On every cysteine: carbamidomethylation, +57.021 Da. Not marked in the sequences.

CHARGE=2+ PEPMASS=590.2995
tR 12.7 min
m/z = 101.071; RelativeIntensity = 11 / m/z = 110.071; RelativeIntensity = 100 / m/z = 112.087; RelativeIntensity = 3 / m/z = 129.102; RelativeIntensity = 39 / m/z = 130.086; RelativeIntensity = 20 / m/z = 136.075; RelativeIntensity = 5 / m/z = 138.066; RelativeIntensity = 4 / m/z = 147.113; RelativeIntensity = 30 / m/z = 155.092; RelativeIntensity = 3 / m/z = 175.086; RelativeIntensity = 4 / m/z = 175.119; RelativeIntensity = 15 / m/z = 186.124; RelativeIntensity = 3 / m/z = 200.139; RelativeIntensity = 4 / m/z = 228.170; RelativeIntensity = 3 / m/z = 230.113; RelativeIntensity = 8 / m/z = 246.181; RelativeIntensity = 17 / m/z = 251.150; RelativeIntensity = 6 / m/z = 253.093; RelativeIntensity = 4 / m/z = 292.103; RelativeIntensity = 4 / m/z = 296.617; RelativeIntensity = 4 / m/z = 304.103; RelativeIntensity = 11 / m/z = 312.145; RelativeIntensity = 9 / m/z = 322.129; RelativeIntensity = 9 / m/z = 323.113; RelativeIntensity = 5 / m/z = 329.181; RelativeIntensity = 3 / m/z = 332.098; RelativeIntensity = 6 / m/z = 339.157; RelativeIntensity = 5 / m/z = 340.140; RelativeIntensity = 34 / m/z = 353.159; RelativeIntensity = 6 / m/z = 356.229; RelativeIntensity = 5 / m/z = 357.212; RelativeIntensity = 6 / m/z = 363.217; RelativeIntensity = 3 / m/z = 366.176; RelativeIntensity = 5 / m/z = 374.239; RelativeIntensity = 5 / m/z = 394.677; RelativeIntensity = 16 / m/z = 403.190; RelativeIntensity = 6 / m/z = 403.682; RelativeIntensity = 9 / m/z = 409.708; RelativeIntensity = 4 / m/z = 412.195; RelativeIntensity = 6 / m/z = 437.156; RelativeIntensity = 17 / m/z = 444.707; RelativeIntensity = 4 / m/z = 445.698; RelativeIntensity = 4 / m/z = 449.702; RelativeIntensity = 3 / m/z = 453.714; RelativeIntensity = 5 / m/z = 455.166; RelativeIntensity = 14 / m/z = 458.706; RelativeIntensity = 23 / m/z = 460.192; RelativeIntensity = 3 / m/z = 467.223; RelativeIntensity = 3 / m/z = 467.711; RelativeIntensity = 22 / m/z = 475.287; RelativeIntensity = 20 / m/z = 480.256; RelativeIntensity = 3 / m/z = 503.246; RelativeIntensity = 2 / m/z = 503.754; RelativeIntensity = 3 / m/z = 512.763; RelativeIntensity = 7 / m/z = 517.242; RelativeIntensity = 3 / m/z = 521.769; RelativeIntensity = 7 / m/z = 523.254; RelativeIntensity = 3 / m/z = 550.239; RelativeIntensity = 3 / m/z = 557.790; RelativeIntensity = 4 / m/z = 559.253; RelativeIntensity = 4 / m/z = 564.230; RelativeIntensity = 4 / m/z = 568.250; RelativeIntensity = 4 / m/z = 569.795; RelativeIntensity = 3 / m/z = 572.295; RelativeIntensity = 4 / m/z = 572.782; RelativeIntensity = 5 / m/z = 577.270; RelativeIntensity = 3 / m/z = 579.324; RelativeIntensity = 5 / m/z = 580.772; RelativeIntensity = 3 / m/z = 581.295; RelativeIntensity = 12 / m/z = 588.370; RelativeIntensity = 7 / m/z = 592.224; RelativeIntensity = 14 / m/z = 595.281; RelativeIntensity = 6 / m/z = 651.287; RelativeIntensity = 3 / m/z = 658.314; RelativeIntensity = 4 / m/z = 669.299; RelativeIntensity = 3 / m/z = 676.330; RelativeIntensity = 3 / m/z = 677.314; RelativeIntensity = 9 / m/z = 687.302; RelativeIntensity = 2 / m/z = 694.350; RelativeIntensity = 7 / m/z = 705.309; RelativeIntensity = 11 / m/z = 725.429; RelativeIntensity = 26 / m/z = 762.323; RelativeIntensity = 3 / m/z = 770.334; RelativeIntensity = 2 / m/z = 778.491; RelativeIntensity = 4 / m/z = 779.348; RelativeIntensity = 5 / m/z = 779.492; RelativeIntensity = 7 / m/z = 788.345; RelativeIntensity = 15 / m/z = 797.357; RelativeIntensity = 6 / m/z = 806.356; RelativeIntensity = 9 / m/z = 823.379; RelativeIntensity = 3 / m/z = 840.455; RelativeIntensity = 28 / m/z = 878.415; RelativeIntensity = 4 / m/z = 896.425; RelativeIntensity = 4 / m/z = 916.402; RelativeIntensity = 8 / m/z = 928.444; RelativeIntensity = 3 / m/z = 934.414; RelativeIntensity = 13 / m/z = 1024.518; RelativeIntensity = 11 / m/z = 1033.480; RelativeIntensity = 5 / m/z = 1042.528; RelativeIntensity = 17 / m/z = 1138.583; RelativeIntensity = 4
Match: HW(ox)DHLTQVK
Probability: 0.90
Competing matches: none found
Elemental formula: C53H78N16O15; Mass error: +1.0 ppm; Explained intensity: 76%; From protein: Enoyl-CoA hydratase, mitochondrial (ECHS1, P30084); Protein's organism: Homo sapiens; Precursor neutral mass: 1178.584 Da; Order taken from the database: none
Peak identities: y(1) (147.113); y(2) (246.181); y(3) (374.239); y(4) (475.287); y(5) (588.370); y(6) (725.429); y(6) 2+ (363.217); y(7) (840.455); y(8) (1042.528); y(8) 2+ (521.769); b(2) (340.140); b(3) (455.166); b(4) (592.224); b(4) 2+ (296.617); b(5) (705.309); b(5) 2+ (353.159); b(6) (806.356); b(6) 2+ (403.682); b(7) (934.414); b(7) 2+ (467.711); b(8) (1033.480); b(8) 2+ (517.242); y(1)-H2O (129.102); y(1)-NH3 (130.086); y(2)-H2O (228.170); y(3)-H2O (356.229); y(3)-NH3 (357.212); y(8)-H2O (1024.518); y(8)-H2O 2+ (512.763); b(2)-H2O (322.129); b(3)-H2O (437.156); b(5)-H2O (687.302); b(6)-H2O (788.345); b(6)-H2O 2+ (394.677); b(7)-H2O (916.402); b(7)-H2O 2+ (458.706); a(2) (312.145); a(4) (564.230); a(5) (677.314); parent-H2O 2+ (581.295); internal TQ (230.113); internal HL (251.150); internal DH (253.093); internal TQV (329.181); internal DHL (366.176); internal DHLT (467.223); internal HLTQ (480.256); internal W(ox)DHL (568.250); imm(Q) (101.071); imm(H) (110.071)

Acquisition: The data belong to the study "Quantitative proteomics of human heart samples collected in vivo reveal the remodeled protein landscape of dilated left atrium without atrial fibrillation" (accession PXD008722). The sample was obtained from Homo sapiens. The sample: material: right atrium biopsy; clinical group: mitral valve regurgitation; fraction: 2. Cleaved with trypsin. Acquired on Q Exactive with HCD.